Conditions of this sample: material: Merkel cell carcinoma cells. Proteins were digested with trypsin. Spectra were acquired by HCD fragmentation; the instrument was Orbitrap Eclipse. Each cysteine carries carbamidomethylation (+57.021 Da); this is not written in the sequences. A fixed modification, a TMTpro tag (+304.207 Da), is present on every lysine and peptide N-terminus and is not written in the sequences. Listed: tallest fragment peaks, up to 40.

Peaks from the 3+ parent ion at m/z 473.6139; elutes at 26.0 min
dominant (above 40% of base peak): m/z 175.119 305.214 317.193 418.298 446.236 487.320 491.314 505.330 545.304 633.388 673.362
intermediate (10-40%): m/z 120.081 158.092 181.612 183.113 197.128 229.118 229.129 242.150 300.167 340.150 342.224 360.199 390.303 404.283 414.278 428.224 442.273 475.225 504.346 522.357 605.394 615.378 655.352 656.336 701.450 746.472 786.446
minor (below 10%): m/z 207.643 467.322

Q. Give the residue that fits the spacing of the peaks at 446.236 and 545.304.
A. The spacing comes out at 99.068. That corresponds to valine (V), residue mass 99.068.

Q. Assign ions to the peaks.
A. y1 +R 175.119, y3 +AA 317.193, y4 +E 446.236, y5 +V 545.304, y6 +Q 673.362, y7 +L 786.446, b1 +L 418.298, b2 +S 505.330, b3 +Q 633.388, b4 +L 746.472, y1-NH3 158.092, y2-NH3 229.129, y3-NH3 300.167, y4-H2O 428.224, y6-H2O 655.352, y6-NH3 656.336, b2-H2O 487.320, b3-H2O 615.378, a1 390.303, a3 605.394, int. VE 229.118, int. QL 242.150, whole tag 305.214

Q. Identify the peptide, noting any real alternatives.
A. {"LSQLQVEAAR": "99%"}

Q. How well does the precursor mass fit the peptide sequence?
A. Theory gives m/z 473.6144; the error is then -1.1 ppm.

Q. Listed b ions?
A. b1, b2, b3 and b4.